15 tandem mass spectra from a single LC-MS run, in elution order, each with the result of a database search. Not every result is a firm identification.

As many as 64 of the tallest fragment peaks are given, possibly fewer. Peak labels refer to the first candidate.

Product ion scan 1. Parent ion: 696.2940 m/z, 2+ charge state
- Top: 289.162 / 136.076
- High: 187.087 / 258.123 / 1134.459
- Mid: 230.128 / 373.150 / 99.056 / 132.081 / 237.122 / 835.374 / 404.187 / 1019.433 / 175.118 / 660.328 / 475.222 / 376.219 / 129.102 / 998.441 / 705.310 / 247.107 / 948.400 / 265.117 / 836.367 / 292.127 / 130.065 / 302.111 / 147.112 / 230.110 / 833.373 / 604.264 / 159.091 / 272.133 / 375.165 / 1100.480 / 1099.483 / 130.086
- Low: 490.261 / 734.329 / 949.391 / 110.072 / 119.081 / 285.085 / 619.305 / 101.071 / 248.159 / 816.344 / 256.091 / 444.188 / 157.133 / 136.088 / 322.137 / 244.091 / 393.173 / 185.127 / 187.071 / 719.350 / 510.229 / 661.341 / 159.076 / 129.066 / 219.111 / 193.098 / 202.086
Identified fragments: 101.071 = imm(Q), 159.076 = internal DA-CO, 159.091 = imm(W), 175.118 = y1, 187.071 = internal DA, 230.128 = a2, 244.091 = internal DQ, 258.123 = b2, 272.133 = y2-NH3, 289.162 = y2, 302.111 = internal WD, 373.150 = b3, 404.187 = y3, 444.188 = b4, 475.222 = y4, 510.229 = y9^2+, 604.264 = y5, 705.310 = y6, 816.344 = y7-NH3, 833.373 = y7, 948.400 = y8, 1019.433 = y9, 1134.459 = y10
Ranked matches:
- AWDADQTEAN(deam)NR: 99%

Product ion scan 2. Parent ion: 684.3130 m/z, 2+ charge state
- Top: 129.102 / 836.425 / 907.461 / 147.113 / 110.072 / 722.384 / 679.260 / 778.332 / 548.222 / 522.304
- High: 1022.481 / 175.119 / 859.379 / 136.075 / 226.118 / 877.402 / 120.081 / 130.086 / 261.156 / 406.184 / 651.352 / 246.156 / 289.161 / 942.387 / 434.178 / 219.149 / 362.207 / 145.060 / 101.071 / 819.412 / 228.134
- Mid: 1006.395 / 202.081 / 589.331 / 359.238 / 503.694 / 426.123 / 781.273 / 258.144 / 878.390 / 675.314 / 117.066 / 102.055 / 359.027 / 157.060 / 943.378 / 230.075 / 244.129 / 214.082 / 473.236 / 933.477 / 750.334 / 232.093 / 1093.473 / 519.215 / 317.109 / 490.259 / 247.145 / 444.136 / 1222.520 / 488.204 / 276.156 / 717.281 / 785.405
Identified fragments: no assignments
Ranked matches: unidentified

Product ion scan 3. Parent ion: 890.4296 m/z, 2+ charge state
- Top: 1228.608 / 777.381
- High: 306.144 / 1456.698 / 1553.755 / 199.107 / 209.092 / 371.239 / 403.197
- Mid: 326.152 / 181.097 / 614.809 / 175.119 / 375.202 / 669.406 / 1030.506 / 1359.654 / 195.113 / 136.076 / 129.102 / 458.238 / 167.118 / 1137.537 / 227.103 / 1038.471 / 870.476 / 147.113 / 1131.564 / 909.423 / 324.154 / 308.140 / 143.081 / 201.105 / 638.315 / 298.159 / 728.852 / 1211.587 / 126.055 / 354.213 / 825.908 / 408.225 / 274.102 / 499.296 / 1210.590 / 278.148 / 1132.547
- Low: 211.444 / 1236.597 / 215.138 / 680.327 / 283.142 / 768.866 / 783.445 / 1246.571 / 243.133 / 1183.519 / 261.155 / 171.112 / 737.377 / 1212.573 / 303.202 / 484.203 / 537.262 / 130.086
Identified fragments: 167.118 = internal PP-CO, 171.112 = internal GL, 175.119 = y1, 195.113 = internal PP, 199.107 = a2, 209.092 = b2-H2O, 227.103 = b2, 306.144 = b3-H2O, 324.154 = b3, 326.152 = internal PPM, 354.213 = y3-NH3, 371.239 = y3, 403.197 = b4-H2O, 499.296 = y4, 614.809 = y11^2+, 669.406 = y6, 680.327 = y12^2+, 728.852 = y13^2+, 768.866 = y14-NH3^2+, 777.381 = y14^2+, 783.445 = y7, 825.908 = y15^2+, 870.476 = y8, 1030.506 = y9, 1131.564 = y10, 1210.590 = y11-H2O, 1211.587 = y11-NH3, 1228.608 = y11, 1359.654 = y12, 1456.698 = y13, 1553.755 = y14
Ranked matches:
- EPPPMPTC(cam)SNGLQPVR: 99%

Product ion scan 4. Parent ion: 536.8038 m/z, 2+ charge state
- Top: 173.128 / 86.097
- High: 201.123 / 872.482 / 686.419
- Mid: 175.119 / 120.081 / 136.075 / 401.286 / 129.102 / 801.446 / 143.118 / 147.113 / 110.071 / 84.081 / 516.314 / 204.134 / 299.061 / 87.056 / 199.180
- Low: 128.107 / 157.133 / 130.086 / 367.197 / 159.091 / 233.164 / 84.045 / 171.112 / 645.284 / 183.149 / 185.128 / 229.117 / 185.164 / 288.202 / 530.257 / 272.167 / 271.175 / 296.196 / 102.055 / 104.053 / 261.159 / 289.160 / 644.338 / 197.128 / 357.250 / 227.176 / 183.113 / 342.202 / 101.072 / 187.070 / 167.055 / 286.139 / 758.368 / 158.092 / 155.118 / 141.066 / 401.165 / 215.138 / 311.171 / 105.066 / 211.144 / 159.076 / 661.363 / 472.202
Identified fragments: 86.097 = imm(L/I), 143.118 = internal GI-CO, 157.133 = internal IA-CO, 158.092 = y1-NH3, 159.076 = internal AN(deam)-CO, 171.112 = internal GI, 173.128 = a2, 175.119 = y1, 183.113 = b2-H2O, 185.128 = internal IA, 187.070 = internal AN(deam), 199.180 = internal II-CO, 201.123 = b2, 227.176 = internal II, 229.117 = internal ID, 271.175 = y2-NH3, 286.139 = internal N(deam)GI, 288.202 = y2, 342.202 = internal IDI, 401.165 = internal N(deam)GID, 401.286 = y3, 516.314 = y4, 686.419 = y6, 801.446 = y7, 872.482 = y8
Ranked matches:
- SIAN(deam)GIDIIR: 99%

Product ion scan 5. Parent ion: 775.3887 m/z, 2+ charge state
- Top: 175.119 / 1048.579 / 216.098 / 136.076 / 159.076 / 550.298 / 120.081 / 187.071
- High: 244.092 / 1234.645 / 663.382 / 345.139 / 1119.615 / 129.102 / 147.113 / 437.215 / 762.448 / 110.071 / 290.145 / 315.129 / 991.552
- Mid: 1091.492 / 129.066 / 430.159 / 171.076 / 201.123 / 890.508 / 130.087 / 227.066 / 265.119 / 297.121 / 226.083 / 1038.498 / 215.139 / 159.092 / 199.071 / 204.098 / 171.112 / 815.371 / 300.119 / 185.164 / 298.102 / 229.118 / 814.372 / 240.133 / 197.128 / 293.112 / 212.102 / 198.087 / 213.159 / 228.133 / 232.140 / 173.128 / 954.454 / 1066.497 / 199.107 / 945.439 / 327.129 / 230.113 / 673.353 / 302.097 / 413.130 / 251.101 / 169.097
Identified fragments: 120.081 = imm(F), 129.066 = internal AG, 159.076 = a2, 175.119 = y1, 185.164 = internal VI-CO, 187.071 = b2, 212.102 = internal TQ-H2O, 213.159 = internal VI, 216.098 = internal QD-CO, 228.133 = internal QV, 230.113 = internal TQ, 244.092 = internal QD, 290.145 = y2, 297.121 = b3-H2O, 298.102 = b3-NH3, 315.129 = b3, 345.139 = internal DAGT, 413.130 = b4-NH3, 430.159 = b4, 437.215 = y3, 550.298 = y4, 663.382 = y5, 762.448 = y6, 890.508 = y7, 991.552 = y8, 1048.579 = y9, 1119.615 = y10, 1234.645 = y11
Ranked matches:
- DAQDAGTQVILFDR as its M+1 isotope: 99%

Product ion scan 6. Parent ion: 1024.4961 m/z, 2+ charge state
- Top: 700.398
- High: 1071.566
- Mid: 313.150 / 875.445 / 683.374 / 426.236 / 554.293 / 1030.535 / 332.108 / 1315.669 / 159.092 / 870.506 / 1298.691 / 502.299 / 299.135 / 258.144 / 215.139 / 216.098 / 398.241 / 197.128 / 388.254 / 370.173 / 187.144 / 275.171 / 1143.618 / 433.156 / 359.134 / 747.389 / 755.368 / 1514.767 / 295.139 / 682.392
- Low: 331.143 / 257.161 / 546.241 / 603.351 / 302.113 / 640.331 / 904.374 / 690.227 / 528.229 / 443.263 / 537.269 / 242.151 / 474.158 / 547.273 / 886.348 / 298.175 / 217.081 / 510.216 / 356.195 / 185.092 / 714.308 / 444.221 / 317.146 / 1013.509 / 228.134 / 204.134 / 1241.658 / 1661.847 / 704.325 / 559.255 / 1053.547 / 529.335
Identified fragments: 159.092 = imm(W), 187.144 = a2, 197.128 = b2-H2O, 215.139 = b2, 216.098 = internal TN, 217.081 = internal TD, 228.134 = internal NL, 242.151 = internal LQ, 257.161 = y2-H2O, 258.144 = y2-NH3, 275.171 = y2, 295.139 = internal PTN-H2O, 298.175 = b3-H2O, 302.113 = internal DW, 313.150 = internal PTN, 331.143 = internal IC(cam)G, 332.108 = internal TDD, 356.195 = internal NLQ, 359.134 = internal DWG, 388.254 = y3, 426.236 = internal IPTN, 433.156 = internal TTDD, 502.299 = y4, 528.229 = b5-H2O, 546.241 = b5, 554.293 = internal PTNLQ, 603.351 = y5, 682.392 = y6-H2O, 683.374 = y6-NH3, 700.398 = y6, 714.308 = b6-H2O, 870.506 = y8, 904.374 = b8, 1013.509 = y9-NH3, 1030.535 = y9, 1143.618 = y10, 1315.669 = y12
Ranked matches:
- LTTDDWGDIC(cam)GIPTNLQK as its M+1 isotope: 99%

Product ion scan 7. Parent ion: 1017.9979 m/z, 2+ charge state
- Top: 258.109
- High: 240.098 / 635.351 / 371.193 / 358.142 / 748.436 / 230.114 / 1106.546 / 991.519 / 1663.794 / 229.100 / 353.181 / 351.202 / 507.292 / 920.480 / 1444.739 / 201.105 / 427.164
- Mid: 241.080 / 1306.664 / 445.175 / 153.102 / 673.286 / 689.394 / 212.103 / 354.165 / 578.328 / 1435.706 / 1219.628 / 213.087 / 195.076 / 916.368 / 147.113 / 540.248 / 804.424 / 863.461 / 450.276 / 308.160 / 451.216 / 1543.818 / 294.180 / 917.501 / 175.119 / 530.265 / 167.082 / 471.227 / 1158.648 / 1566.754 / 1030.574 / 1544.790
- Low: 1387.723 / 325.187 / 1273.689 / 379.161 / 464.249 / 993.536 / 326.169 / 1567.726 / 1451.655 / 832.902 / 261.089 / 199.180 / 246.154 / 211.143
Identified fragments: 147.113 = y1, 201.105 = internal PM-CO, 211.143 = internal IP, 229.100 = internal PM, 230.114 = a2, 240.098 = b2-H2O, 241.080 = b2-NH3, 258.109 = b2, 261.089 = internal ME, 294.180 = y2, 351.202 = y3, 353.181 = b3-H2O, 354.165 = b3-NH3, 358.142 = internal PME, 371.193 = b3, 445.175 = internal PMES, 450.276 = y4, 451.216 = b4-NH3, 471.227 = internal EIPM, 507.292 = y5, 578.328 = y6, 635.351 = y7, 673.286 = internal PMESID, 748.436 = y8, 863.461 = y9, 920.480 = y10, 991.519 = y11, 1106.546 = y12, 1219.628 = y13, 1306.664 = y14, 1435.706 = y15, 1566.754 = y16, 1663.794 = y17
Ranked matches:
- QEIPMESIDAGDIGAGVGFK as its M+1 isotope: 99%

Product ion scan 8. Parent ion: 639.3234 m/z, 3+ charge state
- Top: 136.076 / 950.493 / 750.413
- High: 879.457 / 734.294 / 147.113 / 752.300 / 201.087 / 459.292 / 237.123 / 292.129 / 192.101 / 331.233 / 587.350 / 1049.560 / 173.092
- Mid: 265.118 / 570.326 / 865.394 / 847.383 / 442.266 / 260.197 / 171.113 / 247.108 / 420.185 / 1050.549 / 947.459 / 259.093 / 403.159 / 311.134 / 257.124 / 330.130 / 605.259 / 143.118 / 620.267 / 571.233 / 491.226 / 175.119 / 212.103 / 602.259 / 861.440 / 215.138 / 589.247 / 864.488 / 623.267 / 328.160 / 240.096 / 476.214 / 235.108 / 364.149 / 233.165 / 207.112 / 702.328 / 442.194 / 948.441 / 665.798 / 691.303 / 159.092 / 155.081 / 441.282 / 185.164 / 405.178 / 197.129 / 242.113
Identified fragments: 136.076 = imm(Y), 143.118 = internal VA-CO, 147.113 = y1, 155.081 = internal TA-H2O, 171.113 = internal VA, 173.092 = internal TA, 201.087 = internal AE, 237.123 = a2, 247.108 = b2-H2O, 257.124 = internal QQ, 259.093 = internal EE, 260.197 = y2, 265.118 = b2, 292.129 = internal YQ, 328.160 = internal QQA, 330.130 = internal AEE, 331.233 = y3, 364.149 = internal AEY, 405.178 = b4-H2O, 420.185 = internal YQQ, 441.282 = y4-H2O, 442.266 = y4-NH3, 459.292 = y4, 476.214 = b5-H2O, 491.226 = internal YQQA, 570.326 = y5-NH3, 587.350 = y5, 605.259 = b6-H2O, 623.267 = b6, 734.294 = b7-H2O, 750.413 = y6, 847.383 = b8-H2O, 861.440 = y7-H2O, 865.394 = b8, 879.457 = y7, 950.493 = y8, 1049.560 = y9
Ranked matches:
- YTGTAEEIVAEYQQALK as its M+2 isotope: 99%

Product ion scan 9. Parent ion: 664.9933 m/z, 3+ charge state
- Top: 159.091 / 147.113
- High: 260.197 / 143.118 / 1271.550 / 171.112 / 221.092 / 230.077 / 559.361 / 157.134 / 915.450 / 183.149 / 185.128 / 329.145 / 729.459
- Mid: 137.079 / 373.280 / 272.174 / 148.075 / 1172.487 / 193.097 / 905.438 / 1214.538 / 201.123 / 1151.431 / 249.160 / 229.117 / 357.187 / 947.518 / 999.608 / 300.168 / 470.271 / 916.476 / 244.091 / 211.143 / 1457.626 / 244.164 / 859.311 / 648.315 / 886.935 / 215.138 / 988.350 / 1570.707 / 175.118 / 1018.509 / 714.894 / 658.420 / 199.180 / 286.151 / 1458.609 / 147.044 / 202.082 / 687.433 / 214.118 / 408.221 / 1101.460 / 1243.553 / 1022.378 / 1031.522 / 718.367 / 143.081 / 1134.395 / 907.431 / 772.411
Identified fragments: no assignments
Ranked matches: no confident match

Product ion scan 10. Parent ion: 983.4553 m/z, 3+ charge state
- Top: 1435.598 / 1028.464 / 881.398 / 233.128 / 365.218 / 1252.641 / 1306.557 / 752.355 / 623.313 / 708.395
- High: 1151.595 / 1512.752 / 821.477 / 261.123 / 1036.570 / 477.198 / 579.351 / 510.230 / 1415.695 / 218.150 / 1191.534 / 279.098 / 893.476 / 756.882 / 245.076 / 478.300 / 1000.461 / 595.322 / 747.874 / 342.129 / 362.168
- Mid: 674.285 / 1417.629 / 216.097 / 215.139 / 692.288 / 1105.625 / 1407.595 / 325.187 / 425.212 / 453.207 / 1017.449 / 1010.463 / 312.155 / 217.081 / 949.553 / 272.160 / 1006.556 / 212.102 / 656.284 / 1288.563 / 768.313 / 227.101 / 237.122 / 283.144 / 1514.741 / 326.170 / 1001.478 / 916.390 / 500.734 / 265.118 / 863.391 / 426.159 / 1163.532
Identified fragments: 215.139 = internal TI, 216.097 = internal SQ, 217.081 = internal TD, 218.150 = y2, 227.101 = internal EP, 233.128 = internal PY-CO, 237.122 = internal YT-CO, 245.076 = internal DE, 261.123 = internal PY, 265.118 = internal YT, 279.098 = internal YD, 312.155 = b6^2+, 342.129 = internal DEP, 362.168 = internal PYT, 365.218 = y3, 425.212 = a4, 453.207 = b4, 477.198 = internal PYTD, 478.300 = y4, 510.230 = b5, 579.351 = y5, 595.322 = a6, 623.313 = b6, 692.288 = internal PYTDSQ, 708.395 = y6, 747.874 = y13-H2O^2+, 752.355 = b7, 756.882 = y13^2+, 821.477 = y7, 863.391 = b8-H2O, 881.398 = b8, 1010.463 = b9-H2O, 1028.464 = b9, 1036.570 = y9, 1151.595 = y10, 1163.532 = a10, 1191.534 = b10, 1252.641 = y11, 1288.563 = b11-H2O, 1306.557 = b11, 1407.595 = a12, 1415.695 = y12, 1417.629 = y24^2+, 1435.598 = b12, 1512.752 = y13
Ranked matches:
- LSDHGIEEFYDEPYTDSQIETIFAK as its M+1 isotope: 99%

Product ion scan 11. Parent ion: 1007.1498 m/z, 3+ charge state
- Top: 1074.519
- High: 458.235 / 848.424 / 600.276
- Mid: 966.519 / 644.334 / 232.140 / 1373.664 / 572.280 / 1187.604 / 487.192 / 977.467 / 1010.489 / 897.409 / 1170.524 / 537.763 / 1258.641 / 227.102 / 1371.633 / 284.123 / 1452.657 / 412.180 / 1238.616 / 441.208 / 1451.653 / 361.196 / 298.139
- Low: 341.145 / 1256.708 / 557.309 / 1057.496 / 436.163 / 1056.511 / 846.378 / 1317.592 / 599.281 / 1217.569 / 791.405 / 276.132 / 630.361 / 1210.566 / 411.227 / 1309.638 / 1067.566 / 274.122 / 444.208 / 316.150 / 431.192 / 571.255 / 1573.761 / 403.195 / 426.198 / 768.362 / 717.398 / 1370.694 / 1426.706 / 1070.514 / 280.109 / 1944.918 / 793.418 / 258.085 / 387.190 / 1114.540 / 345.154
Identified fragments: 227.102 = internal PE, 232.140 = y2, 274.122 = internal LC(cam), 276.132 = internal FQ, 284.123 = internal PEG, 298.139 = internal PAE, 316.150 = internal SLD, 431.192 = internal PEGF, 436.163 = internal C(cam)FQ, 441.208 = y4-NH3, 444.208 = internal QSLD, 458.235 = y4, 487.192 = b4, 537.763 = y10^2+, 557.309 = y5, 571.255 = internal PAELC(cam), 572.280 = a5, 600.276 = b5, 644.334 = y6, 768.362 = b7, 791.405 = y7, 848.424 = y8, 897.409 = b8, 977.467 = y9, 1010.489 = b9, 1056.511 = y10-H2O, 1057.496 = y10-NH3, 1074.519 = y10, 1170.524 = b10, 1187.604 = y11, 1258.641 = y12, 1317.592 = b11, 1373.664 = y13, 1944.918 = b17
Ranked matches:
- YEGHIPAELC(cam)FQSLDALPEGFSVPEGR as its M+1 isotope: 99%

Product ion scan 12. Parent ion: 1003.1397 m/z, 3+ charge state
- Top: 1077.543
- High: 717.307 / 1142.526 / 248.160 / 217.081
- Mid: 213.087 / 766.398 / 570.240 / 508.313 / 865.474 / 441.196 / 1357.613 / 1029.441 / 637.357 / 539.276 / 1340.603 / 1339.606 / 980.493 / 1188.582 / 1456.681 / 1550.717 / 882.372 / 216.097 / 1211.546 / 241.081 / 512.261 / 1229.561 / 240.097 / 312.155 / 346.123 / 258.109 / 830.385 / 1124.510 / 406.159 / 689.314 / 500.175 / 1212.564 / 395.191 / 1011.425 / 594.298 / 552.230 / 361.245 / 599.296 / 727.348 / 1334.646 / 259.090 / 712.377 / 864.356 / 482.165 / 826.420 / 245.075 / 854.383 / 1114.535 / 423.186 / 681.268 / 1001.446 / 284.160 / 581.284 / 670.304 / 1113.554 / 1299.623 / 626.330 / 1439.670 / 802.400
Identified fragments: 213.087 = internal PD, 216.097 = internal SQ, 217.081 = a2, 240.097 = internal EQ-H2O, 241.081 = internal EE-H2O, 245.075 = b2, 248.160 = y2, 258.109 = internal EQ, 259.090 = internal EE, 312.155 = internal PDV, 346.123 = internal SEE, 361.245 = y3, 406.159 = internal EEF, 441.196 = internal PDVE, 500.175 = b4-H2O, 508.313 = y4, 539.276 = y9^2+, 570.240 = internal PDVEE, 594.298 = y10-H2O^2+, 637.357 = y5, 670.304 = b12-H2O^2+, 717.307 = internal PDVEEF, 766.398 = y6, 854.383 = a8, 864.356 = b8-H2O, 882.372 = b8, 980.493 = y8, 1001.446 = a9, 1011.425 = b9-H2O, 1029.441 = b9, 1077.543 = y9, 1114.535 = a10, 1124.510 = b10-H2O, 1142.526 = b10, 1211.546 = b11-H2O, 1229.561 = b11, 1334.646 = y11, 1339.606 = b12-H2O, 1340.603 = b12-H2O iso1, 1357.613 = b12, 1439.670 = b13-NH3, 1456.681 = b13, 1550.717 = y13
Ranked matches:
- EDWSLGGHFLSQVSEEQPDVEEFITK as its M+1 isotope: 99%

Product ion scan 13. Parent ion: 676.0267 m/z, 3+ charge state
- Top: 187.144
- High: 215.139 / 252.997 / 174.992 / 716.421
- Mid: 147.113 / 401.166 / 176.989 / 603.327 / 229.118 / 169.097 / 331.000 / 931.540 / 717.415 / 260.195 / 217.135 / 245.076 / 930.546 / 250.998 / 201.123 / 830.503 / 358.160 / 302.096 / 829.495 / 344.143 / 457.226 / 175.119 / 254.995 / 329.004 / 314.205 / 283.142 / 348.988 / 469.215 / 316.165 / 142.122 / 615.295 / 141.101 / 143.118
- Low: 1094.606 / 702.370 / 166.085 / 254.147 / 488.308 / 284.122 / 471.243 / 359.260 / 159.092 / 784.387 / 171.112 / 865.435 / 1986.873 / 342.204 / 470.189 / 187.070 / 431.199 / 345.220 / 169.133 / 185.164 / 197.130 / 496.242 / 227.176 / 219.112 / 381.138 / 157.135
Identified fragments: 147.113 = y1, 187.144 = a2, 197.130 = b2-H2O, 215.139 = b2, 260.195 = y2, 284.122 = internal DPA, 302.096 = internal GED, 314.205 = b3, 316.165 = internal PAF, 344.143 = internal DEV, 358.160 = internal LDE, 359.260 = y3, 401.166 = internal VGED, 457.226 = internal LDEV, 471.243 = internal LLDE, 488.308 = y4, 603.327 = y5, 615.295 = b6, 716.421 = y6, 829.495 = y7, 830.503 = y7 iso1, 930.546 = y8
Ranked matches:
- TIVGEDPAFYTLLDEVLK as its M+3 isotope: 99%

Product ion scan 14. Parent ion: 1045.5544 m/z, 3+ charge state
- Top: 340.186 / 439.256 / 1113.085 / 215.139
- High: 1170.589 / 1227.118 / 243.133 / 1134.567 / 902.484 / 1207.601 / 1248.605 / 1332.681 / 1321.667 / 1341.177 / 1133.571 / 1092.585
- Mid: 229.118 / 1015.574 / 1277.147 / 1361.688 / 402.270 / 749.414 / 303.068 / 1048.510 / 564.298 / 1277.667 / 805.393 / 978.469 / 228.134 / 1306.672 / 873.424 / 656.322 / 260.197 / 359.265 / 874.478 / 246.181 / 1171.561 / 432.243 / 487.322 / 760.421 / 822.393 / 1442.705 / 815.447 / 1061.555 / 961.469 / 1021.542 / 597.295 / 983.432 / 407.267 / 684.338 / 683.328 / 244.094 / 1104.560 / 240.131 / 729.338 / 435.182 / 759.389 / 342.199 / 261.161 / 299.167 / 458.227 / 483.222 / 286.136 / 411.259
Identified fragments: 215.139 = a2, 228.134 = internal IN, 229.118 = internal EV, 243.133 = b2, 246.181 = y2, 261.161 = internal FL, 340.186 = b3, 342.199 = internal IEV, 359.265 = y3, 439.256 = internal PIEV, 487.322 = y4, 564.298 = b5-H2O, 760.421 = y6, 874.478 = y7, 1021.542 = y8, 1092.585 = y9, 1104.560 = y19-NH3^2+, 1113.085 = y19^2+, 1170.589 = y20^2+, 1207.601 = y10, 1227.118 = y21^2+, 1332.681 = y23-NH3^2+, 1341.177 = y23^2+
Ranked matches:
- ELPIEVIN(deam)GRPGYINFLDAFNSWQLVK as its M+1 isotope: 90%

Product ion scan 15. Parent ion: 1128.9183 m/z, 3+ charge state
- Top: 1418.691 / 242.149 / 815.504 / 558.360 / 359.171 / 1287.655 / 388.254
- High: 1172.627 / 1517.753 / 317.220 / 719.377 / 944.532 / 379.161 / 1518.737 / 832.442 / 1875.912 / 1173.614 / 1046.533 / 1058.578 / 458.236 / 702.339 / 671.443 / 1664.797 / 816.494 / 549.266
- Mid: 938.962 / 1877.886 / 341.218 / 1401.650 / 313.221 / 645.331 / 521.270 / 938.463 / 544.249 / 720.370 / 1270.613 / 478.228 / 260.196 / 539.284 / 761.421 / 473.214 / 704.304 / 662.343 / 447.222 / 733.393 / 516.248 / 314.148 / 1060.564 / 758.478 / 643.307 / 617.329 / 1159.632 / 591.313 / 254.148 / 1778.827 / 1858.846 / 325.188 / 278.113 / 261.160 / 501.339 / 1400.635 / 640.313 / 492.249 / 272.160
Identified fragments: 242.149 = b3, 254.148 = internal AVT-H2O, 260.196 = y2, 261.160 = internal LF, 272.160 = internal AVT, 278.113 = internal NY, 313.221 = a4, 317.220 = y3, 341.218 = b4, 379.161 = internal TNY, 388.254 = y4, 447.222 = internal DLFA, 478.228 = internal VTNY, 501.339 = y5, 539.284 = b6-NH3, 558.360 = y6, 671.443 = y7, 702.339 = b7-NH3, 719.377 = b7, 758.478 = y8, 815.504 = y9, 832.442 = b8, 944.532 = y10, 1046.533 = b10, 1058.578 = y11, 1159.632 = b11, 1172.627 = y12, 1270.613 = y13-NH3, 1287.655 = y13, 1401.650 = y14-NH3, 1418.691 = y14, 1517.753 = y15
Ranked matches:
- AVAVTNYIVDLFANP(ox)NFVMDNNEGSLGLAGLK as its M+2 isotope: 90%

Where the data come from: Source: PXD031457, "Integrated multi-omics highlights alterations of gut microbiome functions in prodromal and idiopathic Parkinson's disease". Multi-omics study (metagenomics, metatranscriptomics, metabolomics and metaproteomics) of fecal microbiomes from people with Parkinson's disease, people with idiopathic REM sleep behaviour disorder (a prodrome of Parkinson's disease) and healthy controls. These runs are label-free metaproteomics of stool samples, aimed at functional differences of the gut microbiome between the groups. Conditions of this sample: organism: human gut metagenome; material: feces. The proteins were cleaved with trypsin. Data were collected on Q Exactive HF.